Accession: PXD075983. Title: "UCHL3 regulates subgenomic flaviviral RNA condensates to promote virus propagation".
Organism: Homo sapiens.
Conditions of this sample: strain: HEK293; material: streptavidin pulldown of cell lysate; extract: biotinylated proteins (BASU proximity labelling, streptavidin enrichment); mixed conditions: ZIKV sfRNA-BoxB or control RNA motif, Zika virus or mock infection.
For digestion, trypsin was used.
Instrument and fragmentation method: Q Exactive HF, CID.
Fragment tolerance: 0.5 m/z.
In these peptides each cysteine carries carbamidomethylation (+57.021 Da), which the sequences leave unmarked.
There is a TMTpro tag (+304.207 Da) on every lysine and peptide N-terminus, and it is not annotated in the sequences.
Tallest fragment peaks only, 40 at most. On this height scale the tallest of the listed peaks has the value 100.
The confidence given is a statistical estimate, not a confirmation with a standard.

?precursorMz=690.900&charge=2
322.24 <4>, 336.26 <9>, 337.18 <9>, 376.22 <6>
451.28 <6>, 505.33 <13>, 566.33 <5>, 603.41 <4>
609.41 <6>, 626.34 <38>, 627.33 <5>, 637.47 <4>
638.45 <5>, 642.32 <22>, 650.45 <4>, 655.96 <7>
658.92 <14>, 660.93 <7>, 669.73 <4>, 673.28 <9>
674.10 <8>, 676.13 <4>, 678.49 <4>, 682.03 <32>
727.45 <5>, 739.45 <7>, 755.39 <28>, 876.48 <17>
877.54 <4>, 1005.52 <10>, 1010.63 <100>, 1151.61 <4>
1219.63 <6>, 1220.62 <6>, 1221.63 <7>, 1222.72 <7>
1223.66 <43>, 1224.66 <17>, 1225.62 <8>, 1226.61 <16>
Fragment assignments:
626.34	y6
739.45	y7 +I
876.48	y8 +H
1005.52	y9 +E
376.22	b1 +A
505.33	b2 +E
642.32	b3 +H
755.39	b4 +I
609.41	y6-NH3
727.45	a4
682.03	precursor-H2O^2+
627.33	y6 isotope
877.54	y8 isotope
Best match: AEHIPSGPLR
Certainty: 99%
Modified residues: only the fixed ones
Explained intensity: 37%
Bonds covered: 4 of 9
From protein: Protein PRRC2C (PRRC2C, Q9Y520)
Residues: 1228-1237
Measured neutral mass: 1379.785 Da